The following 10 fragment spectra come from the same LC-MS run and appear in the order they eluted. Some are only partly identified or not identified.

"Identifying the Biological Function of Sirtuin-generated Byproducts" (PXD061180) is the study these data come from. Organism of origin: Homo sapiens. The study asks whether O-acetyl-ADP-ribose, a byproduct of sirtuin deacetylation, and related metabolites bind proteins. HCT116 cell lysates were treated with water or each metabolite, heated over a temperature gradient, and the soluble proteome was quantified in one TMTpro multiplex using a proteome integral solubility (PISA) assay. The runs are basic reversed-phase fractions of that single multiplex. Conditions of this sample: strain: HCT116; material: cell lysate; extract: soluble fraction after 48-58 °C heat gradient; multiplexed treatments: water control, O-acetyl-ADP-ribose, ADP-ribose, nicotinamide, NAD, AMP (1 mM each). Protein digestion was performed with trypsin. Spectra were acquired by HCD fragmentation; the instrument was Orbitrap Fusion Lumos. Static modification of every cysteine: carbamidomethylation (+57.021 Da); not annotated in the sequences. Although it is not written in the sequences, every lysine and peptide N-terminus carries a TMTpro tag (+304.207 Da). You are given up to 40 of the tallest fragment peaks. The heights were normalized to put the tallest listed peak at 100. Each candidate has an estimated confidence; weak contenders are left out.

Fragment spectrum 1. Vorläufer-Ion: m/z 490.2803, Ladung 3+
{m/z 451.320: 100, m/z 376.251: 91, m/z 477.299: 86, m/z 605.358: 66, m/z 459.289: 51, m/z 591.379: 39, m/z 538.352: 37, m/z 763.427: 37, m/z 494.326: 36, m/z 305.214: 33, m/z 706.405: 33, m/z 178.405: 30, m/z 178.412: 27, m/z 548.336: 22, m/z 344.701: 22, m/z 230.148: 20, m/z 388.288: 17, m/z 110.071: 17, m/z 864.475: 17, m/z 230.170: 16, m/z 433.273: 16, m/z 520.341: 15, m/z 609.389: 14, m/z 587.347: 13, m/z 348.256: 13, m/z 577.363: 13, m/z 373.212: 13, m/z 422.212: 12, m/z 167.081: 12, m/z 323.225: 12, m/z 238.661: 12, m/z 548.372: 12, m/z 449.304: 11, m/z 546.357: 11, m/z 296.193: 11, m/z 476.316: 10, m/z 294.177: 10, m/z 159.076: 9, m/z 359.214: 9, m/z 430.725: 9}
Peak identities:
y1	451.320
y2	538.352
y3	609.389
y6	864.475
b1	376.251
b2	477.299
b3	605.358
b4	706.405
b5	763.427
y2-H2O	520.341
y3-H2O	591.379
y3-H2O^2+	296.193
y4-H2O^2+	344.701
y5-H2O^2+	373.212
b2-H2O	459.289
b3-H2O	587.347
a1	348.256
a2	449.304
a3	577.363
int TG	159.076
whole tag	305.214
Assignment: ATQTGD(-h2o)ASK (confidence 60%) / ATQT(-h2o)GDASK (confidence 15%)
The doubt is over which residue is modified.
Observed mass: 1467.819 Da

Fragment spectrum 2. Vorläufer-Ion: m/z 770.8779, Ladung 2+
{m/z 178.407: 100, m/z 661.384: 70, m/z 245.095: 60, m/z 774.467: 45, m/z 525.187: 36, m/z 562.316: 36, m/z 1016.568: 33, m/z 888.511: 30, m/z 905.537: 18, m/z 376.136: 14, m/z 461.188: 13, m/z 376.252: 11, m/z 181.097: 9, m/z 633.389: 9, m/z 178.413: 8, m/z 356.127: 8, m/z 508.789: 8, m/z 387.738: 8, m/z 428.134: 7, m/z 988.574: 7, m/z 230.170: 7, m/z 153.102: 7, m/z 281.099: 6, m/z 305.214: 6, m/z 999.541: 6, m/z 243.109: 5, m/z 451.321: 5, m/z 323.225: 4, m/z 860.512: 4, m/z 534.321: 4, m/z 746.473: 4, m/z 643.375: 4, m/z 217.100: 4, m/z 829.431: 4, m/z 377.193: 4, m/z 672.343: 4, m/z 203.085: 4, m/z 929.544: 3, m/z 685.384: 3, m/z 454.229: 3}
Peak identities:
y2	281.099
y3	428.134
y4	525.187
b1	376.252
b3	562.316
b4	661.384
b5	774.467
b6	888.511
b7	1016.568
y4-CH4SO	461.188
b4-H2O	643.375
b7-NH3	999.541
a3	534.321
a4	633.389
a5	746.473
a6	860.512
a7	988.574
int PM(ox)-CO	217.100
int NQ	243.109
int PM(ox)	245.095
int PM(ox)M	376.136
whole tag	305.214
Assignment: AGEVINQPM(ox)MM (confidence 90%) / AGEVINQPMM(ox)M (confidence 5%)
The doubt is over which residue is modified.
Chemical formula: C58[13C]7H110N14[15N]2O20S3
Error: -0.5 ppm
Taxon: Homo sapiens
Observed mass: 1539.741 Da
Specificity: one end was not made by the enzyme

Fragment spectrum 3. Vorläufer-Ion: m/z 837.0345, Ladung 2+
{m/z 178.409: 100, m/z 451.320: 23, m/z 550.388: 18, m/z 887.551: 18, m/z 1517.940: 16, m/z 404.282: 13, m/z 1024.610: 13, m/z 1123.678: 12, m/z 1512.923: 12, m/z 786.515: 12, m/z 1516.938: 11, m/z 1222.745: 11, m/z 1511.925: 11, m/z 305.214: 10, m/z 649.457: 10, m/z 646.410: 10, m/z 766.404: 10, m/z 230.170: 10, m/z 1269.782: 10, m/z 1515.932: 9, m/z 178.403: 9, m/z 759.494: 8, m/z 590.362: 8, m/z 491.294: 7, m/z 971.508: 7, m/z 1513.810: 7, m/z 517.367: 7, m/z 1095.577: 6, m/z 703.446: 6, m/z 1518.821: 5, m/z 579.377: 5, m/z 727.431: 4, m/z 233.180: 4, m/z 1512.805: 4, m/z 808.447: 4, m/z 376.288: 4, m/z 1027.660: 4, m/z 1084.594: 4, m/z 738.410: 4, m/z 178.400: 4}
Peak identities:
y1	451.320
y2	550.388
y3	649.457
y4	786.515
y6	1027.660
y8	1269.782
b1	404.282
b2	517.367
b3	646.410
b4	759.494
b5	887.551
b6	1024.610
b7	1123.678
b8	1222.745
a1	376.288
whole tag	305.214
Assignment: VIELQHVVK (confidence 99%)
Chemical formula: C65[13C]14H135N15[15N]4O19
Error: +0.7 ppm
Taxon: Homo sapiens
Observed mass: 1672.054 Da
Specificity: one end was not made by the enzyme

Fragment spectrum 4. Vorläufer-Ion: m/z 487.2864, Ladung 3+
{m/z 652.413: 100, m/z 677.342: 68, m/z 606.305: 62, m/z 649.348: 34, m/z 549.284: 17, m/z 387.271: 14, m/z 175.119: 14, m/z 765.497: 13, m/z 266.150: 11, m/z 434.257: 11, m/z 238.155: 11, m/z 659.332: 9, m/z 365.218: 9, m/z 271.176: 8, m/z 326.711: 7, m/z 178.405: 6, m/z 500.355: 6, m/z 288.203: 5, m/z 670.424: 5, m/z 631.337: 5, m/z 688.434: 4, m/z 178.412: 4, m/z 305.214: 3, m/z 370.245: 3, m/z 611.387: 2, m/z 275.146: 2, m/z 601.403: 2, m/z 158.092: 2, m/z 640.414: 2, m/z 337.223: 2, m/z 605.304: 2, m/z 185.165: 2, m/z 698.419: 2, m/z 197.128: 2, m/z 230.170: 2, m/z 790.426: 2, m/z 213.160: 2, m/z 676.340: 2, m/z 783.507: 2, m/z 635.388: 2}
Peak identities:
y1	175.119
y2	288.203
y3	387.271
y4	500.355
y5	601.403
y6	670.424
y7	783.507
b1	434.257
b2	549.284
b3	606.305
b4	677.342
b5	790.426
y1-NH3	158.092
y2-NH3	271.176
y3-NH3	370.245
y6-H2O	652.413
y6-H2O^2+	326.711
y7-H2O	765.497
b4-H2O	659.332
a4	649.348
int IV-CO	185.165
int IV	213.160
whole tag	305.214
Assignment: EDGAIS(-h2o)TIVLR (confidence 80%) / EDGAIST(-h2o)IVLR (confidence 5%)
The doubt is over which residue is modified.
Taxon: Homo sapiens
Observed mass: 1458.837 Da

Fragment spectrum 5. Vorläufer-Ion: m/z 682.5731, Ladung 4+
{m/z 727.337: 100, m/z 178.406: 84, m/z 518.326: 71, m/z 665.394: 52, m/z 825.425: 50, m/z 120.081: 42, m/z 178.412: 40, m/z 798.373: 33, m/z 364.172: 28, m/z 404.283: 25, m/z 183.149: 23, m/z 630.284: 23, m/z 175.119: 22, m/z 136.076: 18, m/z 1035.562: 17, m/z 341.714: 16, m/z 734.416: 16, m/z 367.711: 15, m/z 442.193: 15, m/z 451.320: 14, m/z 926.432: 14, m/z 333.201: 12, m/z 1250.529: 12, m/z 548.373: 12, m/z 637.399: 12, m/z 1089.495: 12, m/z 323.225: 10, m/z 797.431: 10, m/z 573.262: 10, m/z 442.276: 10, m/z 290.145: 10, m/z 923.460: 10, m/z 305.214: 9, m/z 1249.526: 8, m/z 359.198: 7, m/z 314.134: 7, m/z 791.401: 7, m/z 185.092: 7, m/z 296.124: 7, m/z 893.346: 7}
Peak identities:
y1	175.119
y2	290.145
y5	573.262
y6	630.284
y7	727.337
y7^2+	364.172
y8	798.373
y9	926.432
y10	1089.495
y11	1249.526
b1	404.283
b2	518.326
b3	665.394
b4	825.425
b6	1035.562
a3	637.399
a4	797.431
int PS	185.092
int PSE-H2O	296.124
int PSE	314.134
int PSEQ	442.193
Imm-F	120.081
Imm-Y	136.076
whole tag	305.214
y11 13C	1250.529
Assignment: VNFCPLPSEQCYQAPGGPEDR as its M+2 isotope (confidence 99%)
Chemical formula: C111[13C]7H178N30[15N]2O38S2
Taxon: Homo sapiens
Observed mass: 2726.263 Da (M+2 peak)

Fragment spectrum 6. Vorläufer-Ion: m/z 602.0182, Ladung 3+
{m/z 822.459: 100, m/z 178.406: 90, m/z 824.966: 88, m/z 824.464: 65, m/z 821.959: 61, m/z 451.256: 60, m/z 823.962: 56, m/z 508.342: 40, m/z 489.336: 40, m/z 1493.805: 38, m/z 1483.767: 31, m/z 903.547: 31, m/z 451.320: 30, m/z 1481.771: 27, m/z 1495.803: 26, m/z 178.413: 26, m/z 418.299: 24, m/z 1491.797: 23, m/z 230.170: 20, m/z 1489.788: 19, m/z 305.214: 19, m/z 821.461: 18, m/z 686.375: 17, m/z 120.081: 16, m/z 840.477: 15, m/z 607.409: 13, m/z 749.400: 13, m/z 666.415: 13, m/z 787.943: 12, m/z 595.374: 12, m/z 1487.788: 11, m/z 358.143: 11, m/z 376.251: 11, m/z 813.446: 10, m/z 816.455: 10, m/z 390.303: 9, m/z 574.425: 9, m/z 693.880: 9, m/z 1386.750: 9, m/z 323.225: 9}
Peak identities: -
Assignment: not identified
Observed mass: 1803.033 Da

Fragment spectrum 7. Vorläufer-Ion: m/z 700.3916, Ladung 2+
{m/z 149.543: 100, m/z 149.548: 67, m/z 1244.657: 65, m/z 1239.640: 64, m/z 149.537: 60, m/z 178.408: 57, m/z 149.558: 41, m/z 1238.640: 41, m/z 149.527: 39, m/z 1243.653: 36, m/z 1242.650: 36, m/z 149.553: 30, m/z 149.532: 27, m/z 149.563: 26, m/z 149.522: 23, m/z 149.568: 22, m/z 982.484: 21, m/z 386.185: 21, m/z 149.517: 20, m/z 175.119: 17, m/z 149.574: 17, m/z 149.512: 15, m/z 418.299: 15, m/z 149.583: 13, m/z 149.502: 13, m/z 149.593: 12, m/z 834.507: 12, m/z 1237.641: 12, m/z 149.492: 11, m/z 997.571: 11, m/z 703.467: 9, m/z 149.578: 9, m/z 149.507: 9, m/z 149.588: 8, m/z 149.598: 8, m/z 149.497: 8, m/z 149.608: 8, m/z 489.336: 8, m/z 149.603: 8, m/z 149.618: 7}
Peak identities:
y1	175.119
y8	982.484
b1	418.299
b2	489.336
b4	703.467
b5	834.507
b6	997.571
y3-NH3	386.185
Assignment: IALTMYPMR (confidence 90%)
Chemical formula: C57[13C]7H107N13[15N]2O15S2
Error: -0.1 ppm
Taxon: Homo sapiens
Observed mass: 1398.769 Da
Specificity: one end was not made by the enzyme

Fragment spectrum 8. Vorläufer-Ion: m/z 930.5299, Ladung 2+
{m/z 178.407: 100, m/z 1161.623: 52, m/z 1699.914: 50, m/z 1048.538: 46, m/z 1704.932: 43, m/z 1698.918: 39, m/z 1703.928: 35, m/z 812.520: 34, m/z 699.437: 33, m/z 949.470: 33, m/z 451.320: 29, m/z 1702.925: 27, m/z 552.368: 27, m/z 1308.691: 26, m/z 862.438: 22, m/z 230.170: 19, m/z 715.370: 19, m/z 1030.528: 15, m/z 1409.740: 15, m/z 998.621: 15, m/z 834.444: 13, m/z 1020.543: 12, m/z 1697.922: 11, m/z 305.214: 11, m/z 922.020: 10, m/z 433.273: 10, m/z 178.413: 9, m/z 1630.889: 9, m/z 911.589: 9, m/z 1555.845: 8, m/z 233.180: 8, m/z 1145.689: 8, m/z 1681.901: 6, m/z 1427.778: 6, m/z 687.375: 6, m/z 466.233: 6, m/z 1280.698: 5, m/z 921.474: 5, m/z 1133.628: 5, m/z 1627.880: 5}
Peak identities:
y1	451.320
y2	552.368
y3	699.437
y4	812.520
y5	911.589
y6	998.621
y7	1145.689
y10	1427.778
b1	433.273
b4	715.370
b5	862.438
b6	949.470
b7	1048.538
b8	1161.623
b9	1308.691
b10	1409.740
b7-H2O	1030.528
a4	687.375
a5	834.444
a6	921.474
a7	1020.543
a8	1133.628
a9	1280.698
p-NH3^2+	922.020
whole tag	305.214
Assignment: QD(-h2o)GQFSVLFTK (confidence 85%)
Chemical formula: C74[13C]14H136N16[15N]4O23
Error: +0.8 ppm
Taxon: Bos taurus
Observed mass: 1859.045 Da

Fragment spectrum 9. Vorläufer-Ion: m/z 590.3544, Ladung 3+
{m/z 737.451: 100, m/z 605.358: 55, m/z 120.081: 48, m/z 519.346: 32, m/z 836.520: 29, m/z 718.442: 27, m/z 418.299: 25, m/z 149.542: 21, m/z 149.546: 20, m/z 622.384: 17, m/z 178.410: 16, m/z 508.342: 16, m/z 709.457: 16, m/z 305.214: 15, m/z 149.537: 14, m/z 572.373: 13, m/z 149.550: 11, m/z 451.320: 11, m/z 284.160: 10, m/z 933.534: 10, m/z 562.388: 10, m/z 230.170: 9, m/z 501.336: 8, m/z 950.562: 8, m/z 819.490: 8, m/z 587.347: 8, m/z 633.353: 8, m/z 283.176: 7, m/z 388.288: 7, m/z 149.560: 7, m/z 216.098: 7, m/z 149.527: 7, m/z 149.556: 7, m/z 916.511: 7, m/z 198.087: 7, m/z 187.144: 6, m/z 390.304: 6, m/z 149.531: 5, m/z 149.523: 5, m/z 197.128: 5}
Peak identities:
y1	451.320
y2	508.342
y3	605.358
y4	718.442
y5	819.490
y6	933.534
b1	418.299
b2	519.346
b4	737.451
b5	836.520
b6	950.562
y3-H2O	587.347
y6-NH3	916.511
b2-H2O	501.336
b3-H2O	572.373
a1	390.304
a3	562.388
a4	709.457
int NT-H2O	198.087
int NT	216.098
Imm-F	120.081
whole tag	305.214
Assignment: LTAFVNTLN(-nh3)GK (confidence 70%)
Observed mass: 1768.041 Da

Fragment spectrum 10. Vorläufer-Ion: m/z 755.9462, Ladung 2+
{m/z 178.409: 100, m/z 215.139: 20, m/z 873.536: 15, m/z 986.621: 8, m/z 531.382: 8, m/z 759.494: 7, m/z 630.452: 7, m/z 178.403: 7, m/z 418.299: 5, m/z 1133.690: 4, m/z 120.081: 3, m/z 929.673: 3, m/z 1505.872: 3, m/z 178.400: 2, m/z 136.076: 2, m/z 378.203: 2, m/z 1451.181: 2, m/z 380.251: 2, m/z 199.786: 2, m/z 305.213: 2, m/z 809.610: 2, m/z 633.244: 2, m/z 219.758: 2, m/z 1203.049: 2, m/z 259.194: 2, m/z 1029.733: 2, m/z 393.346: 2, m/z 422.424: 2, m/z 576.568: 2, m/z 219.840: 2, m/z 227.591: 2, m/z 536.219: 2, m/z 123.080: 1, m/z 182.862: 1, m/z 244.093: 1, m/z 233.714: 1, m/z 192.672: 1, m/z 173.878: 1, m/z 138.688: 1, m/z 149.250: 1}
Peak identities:
y2	215.139
y3	378.203
b1	418.299
b2	531.382
b3	630.452
b4	759.494
b5	873.536
b6	986.621
b7	1133.690
Imm-F	120.081
Imm-Y	136.076
whole tag	305.213
Assignment: IIVENLFYPV (confidence 99%)
Chemical formula: C68[13C]7H116N12[15N]2O18
Error: +0.7 ppm
Taxon: Homo sapiens
Observed mass: 1509.878 Da
Specificity: one end was not made by the enzyme